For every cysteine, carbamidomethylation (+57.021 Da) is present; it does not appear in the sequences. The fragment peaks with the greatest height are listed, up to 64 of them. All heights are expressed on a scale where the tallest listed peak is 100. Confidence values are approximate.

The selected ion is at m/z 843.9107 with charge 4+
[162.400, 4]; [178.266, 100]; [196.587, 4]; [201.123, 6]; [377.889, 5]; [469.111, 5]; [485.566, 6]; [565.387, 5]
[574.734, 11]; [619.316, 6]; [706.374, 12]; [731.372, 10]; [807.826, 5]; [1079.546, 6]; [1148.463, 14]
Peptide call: VENHYDFQDIASVVALTQTYATAEPFIDSK
ID confidence: low
Interpreted peaks: a2 = 201.123, b9(2+) = 574.734, y6 = 706.374, b9 = 1148.463

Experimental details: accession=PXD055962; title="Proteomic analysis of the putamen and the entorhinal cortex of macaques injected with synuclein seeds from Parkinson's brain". Sample conditions: organism: Papio (baboon). Proteins were proteolysed with trypsin. Fragmentation: HCD; instrument: Orbitrap Fusion Lumos.